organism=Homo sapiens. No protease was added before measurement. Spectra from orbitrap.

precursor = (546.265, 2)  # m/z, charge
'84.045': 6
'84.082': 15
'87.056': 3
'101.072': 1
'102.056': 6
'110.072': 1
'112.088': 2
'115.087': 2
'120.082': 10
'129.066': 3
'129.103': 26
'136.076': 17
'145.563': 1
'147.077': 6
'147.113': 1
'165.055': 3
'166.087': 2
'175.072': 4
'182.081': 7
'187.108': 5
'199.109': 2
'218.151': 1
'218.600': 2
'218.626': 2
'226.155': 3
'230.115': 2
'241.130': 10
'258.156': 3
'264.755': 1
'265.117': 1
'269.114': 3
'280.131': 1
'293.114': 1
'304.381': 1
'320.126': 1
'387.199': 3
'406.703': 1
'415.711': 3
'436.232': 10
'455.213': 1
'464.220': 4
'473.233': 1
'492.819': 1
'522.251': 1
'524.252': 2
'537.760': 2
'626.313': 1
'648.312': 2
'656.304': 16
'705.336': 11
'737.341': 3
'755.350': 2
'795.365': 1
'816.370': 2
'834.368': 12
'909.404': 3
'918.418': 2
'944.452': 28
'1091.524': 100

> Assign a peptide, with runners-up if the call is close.
TREGPDRNF, probability 0.99

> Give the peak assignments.
84.045 imm E-H2O; 87.056 imm N; 102.056 imm E; 112.088 imm R-NH3; 120.082 imm F; 166.087 y(1); 241.130 b(2)-NH3; 258.156 b(2); 280.131 y(2); 387.199 b(3); 406.703 b(7)++; 436.232 y(3); 455.213 b(8)-NH3++; 524.252 b(5)-NH3; 537.760 precursor-NH3++; 648.312 y(5); 656.304 b(6); 705.336 y(6); 795.365 b(7)-NH3; 816.370 y(7)-H2O; 834.368 y(7); 1091.524 precursor

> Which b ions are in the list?
b2, b3, b6 and b7.